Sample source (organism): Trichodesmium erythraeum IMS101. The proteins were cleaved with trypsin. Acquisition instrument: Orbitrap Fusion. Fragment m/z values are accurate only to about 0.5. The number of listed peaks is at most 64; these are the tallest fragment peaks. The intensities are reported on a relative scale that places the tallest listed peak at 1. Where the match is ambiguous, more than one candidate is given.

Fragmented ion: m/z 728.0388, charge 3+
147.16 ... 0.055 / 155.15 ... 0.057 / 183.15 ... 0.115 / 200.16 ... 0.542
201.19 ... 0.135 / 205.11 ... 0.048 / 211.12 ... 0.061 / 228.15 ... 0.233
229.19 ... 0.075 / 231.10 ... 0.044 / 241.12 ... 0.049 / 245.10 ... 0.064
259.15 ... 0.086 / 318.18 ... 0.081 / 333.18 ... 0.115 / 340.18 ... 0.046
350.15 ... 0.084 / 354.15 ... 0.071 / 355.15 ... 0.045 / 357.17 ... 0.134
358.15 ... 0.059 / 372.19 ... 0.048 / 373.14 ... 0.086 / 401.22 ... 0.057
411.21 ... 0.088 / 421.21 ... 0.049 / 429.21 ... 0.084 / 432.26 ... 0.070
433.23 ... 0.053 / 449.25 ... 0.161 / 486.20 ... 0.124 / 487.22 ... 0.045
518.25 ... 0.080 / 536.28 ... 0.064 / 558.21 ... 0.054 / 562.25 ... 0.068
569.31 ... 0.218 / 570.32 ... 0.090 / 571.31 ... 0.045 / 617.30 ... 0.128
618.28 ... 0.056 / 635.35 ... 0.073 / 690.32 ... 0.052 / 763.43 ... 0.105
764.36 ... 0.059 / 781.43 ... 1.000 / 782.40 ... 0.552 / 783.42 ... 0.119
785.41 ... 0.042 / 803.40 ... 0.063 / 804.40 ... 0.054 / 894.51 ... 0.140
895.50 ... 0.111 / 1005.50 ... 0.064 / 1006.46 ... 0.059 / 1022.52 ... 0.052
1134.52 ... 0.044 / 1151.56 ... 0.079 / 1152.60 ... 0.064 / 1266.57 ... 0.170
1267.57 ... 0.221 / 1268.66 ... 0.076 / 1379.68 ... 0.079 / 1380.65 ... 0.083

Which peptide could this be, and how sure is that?
NLEELGFIDEQIPDHVSVK
Estimated probability: 0.99

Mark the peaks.
m/z 147.16: y1
m/z 333.18: y3
m/z 432.26: y4
m/z 569.31: y5
m/z 781.43: y7
m/z 894.51: y8
m/z 1022.52: y9
m/z 1151.56: y10
m/z 1266.57: y11
m/z 1379.68: y12
m/z 228.15: b2
m/z 357.17: b3
m/z 486.20: b4
m/z 803.40: b7
m/z 763.43: y7-H2O
m/z 1005.50: y9-NH3
m/z 1134.52: y10-NH3
m/z 211.12: b2-NH3
m/z 340.18: b3-NH3
m/z 785.41: b7-H2O
m/z 200.16: a2
m/z 487.22: b4 13C
m/z 570.32: y5 13C
m/z 782.40: y7 13C
m/z 1152.60: y10 13C
m/z 1380.65: y12 13C

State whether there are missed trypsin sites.
Zero.

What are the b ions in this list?
b2, b3, b4 and b7.